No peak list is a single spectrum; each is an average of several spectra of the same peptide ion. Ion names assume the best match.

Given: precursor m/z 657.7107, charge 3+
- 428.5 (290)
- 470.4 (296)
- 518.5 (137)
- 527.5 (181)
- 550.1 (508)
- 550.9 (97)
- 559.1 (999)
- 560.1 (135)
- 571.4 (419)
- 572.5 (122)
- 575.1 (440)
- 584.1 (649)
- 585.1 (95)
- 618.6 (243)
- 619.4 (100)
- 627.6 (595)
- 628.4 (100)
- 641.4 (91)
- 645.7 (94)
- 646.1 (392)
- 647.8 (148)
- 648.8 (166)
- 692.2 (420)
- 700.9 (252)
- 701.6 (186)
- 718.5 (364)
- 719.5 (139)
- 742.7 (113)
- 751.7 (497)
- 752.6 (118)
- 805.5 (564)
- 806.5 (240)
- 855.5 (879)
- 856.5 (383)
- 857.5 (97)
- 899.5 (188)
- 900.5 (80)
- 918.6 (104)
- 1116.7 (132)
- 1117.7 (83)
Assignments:
y4	470.4
y5	571.4
y6	718.5
y7	805.5
y8	918.6
y10	1116.7
y10++	559.1
b8	855.5
b8++	428.5
b10++	527.5
b11++	584.1
b12++	627.6
b13++	700.9
b14++	751.7
b17++	899.5
b6-H2O	641.4
b10-H2O++	518.5
b12-H2O++	618.6
y13++ or b13-H2O++	692.2
y5 13C	572.5
y6 13C	719.5
y7 13C	806.5
b8 13C	856.5
y10 13C	1117.7
Possible identities:
#1 HLLHSAPVPTLSFTPVVR (90%)

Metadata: The sample is from Rattus norvegicus. Ion dissociation was performed by CID. Fragment tolerance: 0.5 m/z.